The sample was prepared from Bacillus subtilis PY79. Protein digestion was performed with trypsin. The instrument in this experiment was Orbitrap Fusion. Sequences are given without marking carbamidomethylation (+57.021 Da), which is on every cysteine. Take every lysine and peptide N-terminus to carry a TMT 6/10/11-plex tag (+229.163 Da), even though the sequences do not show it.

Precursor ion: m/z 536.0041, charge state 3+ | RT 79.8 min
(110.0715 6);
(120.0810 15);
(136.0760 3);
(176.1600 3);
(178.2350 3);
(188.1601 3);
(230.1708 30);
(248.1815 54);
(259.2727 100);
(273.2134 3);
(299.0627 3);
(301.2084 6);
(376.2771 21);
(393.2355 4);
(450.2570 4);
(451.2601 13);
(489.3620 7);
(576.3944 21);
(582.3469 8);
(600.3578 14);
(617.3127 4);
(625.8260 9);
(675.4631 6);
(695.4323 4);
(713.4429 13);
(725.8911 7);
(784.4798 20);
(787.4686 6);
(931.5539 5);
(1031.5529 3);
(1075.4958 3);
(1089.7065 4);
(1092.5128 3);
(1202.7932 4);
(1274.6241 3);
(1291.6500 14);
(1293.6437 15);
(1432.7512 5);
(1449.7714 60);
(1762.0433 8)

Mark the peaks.
y1 (376.28), y2 (489.36), y3 (576.39), y4 (675.46), b1 (301.21), b4 (600.36), b5 (713.44), b6 (784.48), b7 (931.55), b4-H2O (582.35), b5-H2O (695.43), a1 (273.21), immonium F (120.08), cleaved tag (230.17)

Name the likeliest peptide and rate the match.
  APTTLAFVSLK (very strong)

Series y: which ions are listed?
y1, y2, y3 and y4.

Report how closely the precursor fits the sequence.
Error in ppm: -0.2 (calculated m/z 536.0042).